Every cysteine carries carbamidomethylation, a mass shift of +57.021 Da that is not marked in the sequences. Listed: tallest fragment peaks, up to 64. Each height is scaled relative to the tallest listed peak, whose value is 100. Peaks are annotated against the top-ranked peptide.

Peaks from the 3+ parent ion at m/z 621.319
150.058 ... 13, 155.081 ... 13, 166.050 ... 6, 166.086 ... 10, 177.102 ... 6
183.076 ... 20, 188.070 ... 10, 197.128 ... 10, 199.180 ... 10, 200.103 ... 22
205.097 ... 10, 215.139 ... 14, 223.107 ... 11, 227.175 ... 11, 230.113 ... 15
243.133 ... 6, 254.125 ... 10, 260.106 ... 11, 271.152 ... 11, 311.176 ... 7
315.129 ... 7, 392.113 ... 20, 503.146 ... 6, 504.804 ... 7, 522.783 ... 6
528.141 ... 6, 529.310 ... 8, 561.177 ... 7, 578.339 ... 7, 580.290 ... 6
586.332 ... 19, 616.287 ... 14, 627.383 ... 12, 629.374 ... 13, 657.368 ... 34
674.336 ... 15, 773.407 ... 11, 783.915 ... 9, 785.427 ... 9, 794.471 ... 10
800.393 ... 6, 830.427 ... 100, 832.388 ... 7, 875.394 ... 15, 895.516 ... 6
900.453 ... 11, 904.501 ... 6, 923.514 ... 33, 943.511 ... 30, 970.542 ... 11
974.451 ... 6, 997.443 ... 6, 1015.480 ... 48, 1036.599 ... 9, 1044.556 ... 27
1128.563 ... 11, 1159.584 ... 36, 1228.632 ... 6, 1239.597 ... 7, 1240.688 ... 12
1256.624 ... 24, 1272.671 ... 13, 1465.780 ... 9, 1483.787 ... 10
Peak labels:
150.058	y1 +M
529.310	b5
586.332	b6 +G
657.368	b7 +A
785.427	b8 +Q
900.453	b9 +D
1015.480	b10 +D
1128.563	b11 +L
1256.624	b12 +Q
1483.787	b14 +KV
260.106	y2-H2O
1239.597	b12-NH3
1465.780	b14-H2O
783.915	b15-H2O++
629.374	a7
1228.632	a12
230.113	internal-TGA
315.129	internal-AQD
Peptide call: GRITTGAQDDLQKVTQM
ID confidence: confident, 99%
Could also be: n/a
Modifications: none
Monoisotopic mass: 1860.9364 Da
Share of listed intensity explained: 29%
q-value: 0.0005
Protein: AFG3-like protein spg-7 (spg-7, Q9N3T5)
Position in protein: 625-641
Precursor neutral mass: 1860.935 Da
Termini: one end was not made by the enzyme
Residues whose order the peaks leave open: G1-T5, K13-V14, T15-Q16

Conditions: Organism(s): Caenorhabditis elegans. Experimental condition: strain: syp-4::ha(ie29); gfp::cosa-1(meIs8); genotype: HA-tagged SYP-4, GFP-tagged COSA-1; material: meiotic nuclei from germline; time: young adult (48 hours after L1); medium: peptone-enriched nematode growth medium with E. coli OP50; treatment: bait: anti-HA antibody (SYP-4::HA); extract: anti-HA immunoprecipitation, in-gel digestion. The proteins underwent chymotrypsin digestion.